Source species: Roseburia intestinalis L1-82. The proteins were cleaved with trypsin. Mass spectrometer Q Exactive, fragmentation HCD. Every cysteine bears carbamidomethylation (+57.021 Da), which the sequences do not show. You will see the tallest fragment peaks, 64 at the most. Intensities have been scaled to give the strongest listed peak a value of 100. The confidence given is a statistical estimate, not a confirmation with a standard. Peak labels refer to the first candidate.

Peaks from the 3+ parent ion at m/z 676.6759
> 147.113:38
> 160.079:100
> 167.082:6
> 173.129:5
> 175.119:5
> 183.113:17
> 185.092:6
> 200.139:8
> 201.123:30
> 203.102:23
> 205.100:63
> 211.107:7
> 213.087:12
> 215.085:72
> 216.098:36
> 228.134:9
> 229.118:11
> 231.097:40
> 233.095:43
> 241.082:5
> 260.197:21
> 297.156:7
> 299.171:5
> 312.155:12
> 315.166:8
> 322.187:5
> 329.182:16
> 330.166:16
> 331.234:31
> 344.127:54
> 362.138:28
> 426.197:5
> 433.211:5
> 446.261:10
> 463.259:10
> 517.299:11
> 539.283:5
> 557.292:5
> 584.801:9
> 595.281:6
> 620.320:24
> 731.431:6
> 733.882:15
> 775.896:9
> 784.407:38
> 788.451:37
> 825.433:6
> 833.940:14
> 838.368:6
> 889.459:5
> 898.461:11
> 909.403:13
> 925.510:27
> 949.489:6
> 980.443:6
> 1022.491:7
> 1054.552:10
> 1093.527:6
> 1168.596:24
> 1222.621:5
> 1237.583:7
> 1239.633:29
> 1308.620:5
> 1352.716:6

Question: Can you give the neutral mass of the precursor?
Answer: 2027.006 Da. Working: subtract the proton mass 1.00728 from the m/z, then multiply by 3.

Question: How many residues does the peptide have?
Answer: 19 amino acid residues.

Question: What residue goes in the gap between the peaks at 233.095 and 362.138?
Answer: The difference is 129.043, which corresponds to glutamate (E), residue mass 129.043.

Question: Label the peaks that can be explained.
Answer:
y(1) +K: 147.113
y(2) +L: 260.197
y(3) +A: 331.234
y(4) +D: 446.261
y(5) +A: 517.299
y(7) +TL: 731.431
y(8) +G: 788.451
y(9) +H: 925.510
y(9)²⁺: 463.259
y(10) +E: 1054.552
y(11) +N: 1168.596
y(11)²⁺: 584.801
y(12) +A: 1239.633
y(12)²⁺: 620.320
y(13) +L: 1352.716
y(14)²⁺ +N: 733.882
y(15)²⁺ +T: 784.407
y(16)²⁺ +V: 833.940
y(17)²⁺ +E: 898.461
b(2) +MT: 233.095
b(3) +E: 362.138
y(15)-NH3²⁺: 775.896
y(16)-NH3²⁺: 825.433
y(17)-H2O²⁺: 889.459
b(2)-H2O: 215.085
b(3)-H2O: 344.127
a(2): 205.100
int. VT-CO: 173.129
int. VT-H2O: 183.113
int. NL-CO: 200.139
int. VT: 201.123
int. TE-CO: 203.102
int. EV-H2O: 211.107
int. TE-H2O: 213.087
int. TN: 216.098
int. NL: 228.134
int. EV: 229.118
int. TE: 231.097
int. VTN-H2O: 297.156
int. NLA: 299.171
int. TEV-H2O: 312.155
int. VTN: 315.166
int. TNL: 329.182
int. TEV: 330.166

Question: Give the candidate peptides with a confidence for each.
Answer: MTEVTNLANEHGTLADALK
Estimated confidence: very high
Other contenders: none in contention

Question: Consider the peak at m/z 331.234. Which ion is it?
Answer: m/z 331.234 corresponds to y(3), i.e. the last 3 residues (ALK), charge 1+.

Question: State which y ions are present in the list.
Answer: y1, y2, y3, y4, y5, y7, y8, y9, y10, y11, y12, y13, y14, y15, y16 and y17.